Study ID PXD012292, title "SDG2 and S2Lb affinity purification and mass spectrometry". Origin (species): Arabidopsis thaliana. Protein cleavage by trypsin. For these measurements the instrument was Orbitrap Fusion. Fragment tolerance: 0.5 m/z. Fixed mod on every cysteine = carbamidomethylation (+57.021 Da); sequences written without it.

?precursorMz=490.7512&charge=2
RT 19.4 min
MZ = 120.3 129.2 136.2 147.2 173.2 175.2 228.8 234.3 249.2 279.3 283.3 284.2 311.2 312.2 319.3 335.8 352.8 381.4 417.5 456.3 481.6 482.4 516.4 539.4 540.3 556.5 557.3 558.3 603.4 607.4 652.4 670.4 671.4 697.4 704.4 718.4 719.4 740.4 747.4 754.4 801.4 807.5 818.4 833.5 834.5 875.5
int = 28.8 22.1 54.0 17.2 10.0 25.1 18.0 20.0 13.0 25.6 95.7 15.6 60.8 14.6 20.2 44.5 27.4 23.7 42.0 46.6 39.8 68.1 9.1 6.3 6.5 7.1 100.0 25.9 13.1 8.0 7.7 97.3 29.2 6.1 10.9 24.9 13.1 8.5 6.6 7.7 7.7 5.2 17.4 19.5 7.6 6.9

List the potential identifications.
FYITHSGR
Reliability: high

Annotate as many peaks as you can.
175.2 is y1; 319.3 is y3; 456.3 is y4; 228.8 is y4 2+; 557.3 is y5; 279.3 is y5 2+; 670.4 is y6; 335.8 is y6 2+; 833.5 is y7; 417.5 is y7 2+; 311.2 is b2; 539.4 is y5-H2O; 540.3 is y5-NH3; 652.4 is y6-H2O; 283.3 is a2; 481.6 is precursor-H2O 2+; 136.2 is imm Y; 558.3 is y5 M+1; 671.4 is y6 M+1; 834.5 is y7 M+1

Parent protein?
Glutamate synthase 1 [NADH], chloroplastic (GLT1, Q9LV03), residues 480 to 487; the same sequence is also encoded elsewhere (other genes: 3).

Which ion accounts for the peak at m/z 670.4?
It is y6 at m/z 670.4: the last 6 residues (ITHSGR), charge 1+.

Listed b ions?
b2.

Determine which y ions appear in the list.
y1, y3, y4, y5, y6 and y7.